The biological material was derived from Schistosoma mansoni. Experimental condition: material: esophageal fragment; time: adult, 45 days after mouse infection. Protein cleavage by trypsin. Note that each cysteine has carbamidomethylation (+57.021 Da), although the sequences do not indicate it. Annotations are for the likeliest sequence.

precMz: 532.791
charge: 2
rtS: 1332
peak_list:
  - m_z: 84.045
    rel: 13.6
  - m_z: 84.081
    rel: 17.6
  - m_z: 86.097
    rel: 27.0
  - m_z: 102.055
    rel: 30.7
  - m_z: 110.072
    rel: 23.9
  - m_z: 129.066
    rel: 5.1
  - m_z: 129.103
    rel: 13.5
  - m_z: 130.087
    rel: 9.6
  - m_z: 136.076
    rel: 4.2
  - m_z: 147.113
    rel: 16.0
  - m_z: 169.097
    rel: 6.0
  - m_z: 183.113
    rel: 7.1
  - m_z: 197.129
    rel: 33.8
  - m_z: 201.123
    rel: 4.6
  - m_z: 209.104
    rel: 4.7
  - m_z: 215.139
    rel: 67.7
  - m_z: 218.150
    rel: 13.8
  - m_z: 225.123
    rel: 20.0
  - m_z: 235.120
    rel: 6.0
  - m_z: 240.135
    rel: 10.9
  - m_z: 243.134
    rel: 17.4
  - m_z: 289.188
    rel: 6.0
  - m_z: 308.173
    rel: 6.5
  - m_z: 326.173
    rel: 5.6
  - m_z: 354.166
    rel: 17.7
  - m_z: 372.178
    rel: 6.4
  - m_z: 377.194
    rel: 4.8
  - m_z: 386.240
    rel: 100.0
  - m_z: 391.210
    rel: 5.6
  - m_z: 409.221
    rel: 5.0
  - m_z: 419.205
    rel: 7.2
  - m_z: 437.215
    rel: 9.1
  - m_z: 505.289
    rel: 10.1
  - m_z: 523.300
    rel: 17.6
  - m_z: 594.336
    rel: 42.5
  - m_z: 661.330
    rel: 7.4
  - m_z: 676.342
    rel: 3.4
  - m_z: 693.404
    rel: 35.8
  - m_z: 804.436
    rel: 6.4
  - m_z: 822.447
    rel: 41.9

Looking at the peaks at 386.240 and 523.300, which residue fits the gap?
The peaks are 137.060 apart, matching histidine (H) with residue mass 137.059.

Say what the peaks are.
mz,ion
147.113,y1 +K
218.150,y2 +A
289.188,y3 +A
386.240,y4 +P
523.300,y5 +H
594.336,y6 +A
693.404,y7 +V
822.447,y8 +E
243.134,b2 +EL
372.178,b3 +E
129.103,y1-H2O
130.087,y1-NH3
201.123,y2-NH3
804.436,y8-H2O
225.123,b2-H2O
354.166,b3-H2O
661.330,b6-H2O
102.055,a1
215.139,a2
169.097,int(PA)
209.104,int(AH)
235.120,int(HP)
240.135,int(PAA)
308.173,int(VAH)
377.194,int(AHPA)
437.215,int(EVAH)
84.045,immonium E-H2O
84.081,immonium K-NH3
86.097,immonium L/I
110.072,immonium H

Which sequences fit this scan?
{"ELEVAHPAAK": 0.99}

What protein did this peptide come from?
T-complex protein 1 subunit theta (G4VPS5), residues 75 to 84.

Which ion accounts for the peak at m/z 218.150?
The ion y2 gives the peak at m/z 218.150; it corresponds to the last 2 residues (AK), charge 1+.

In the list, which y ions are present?
y1, y2, y3, y4, y5, y6, y7 and y8.

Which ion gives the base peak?
m/z 386.240 = y4; the last 4 residues (PAAK), charge 1+.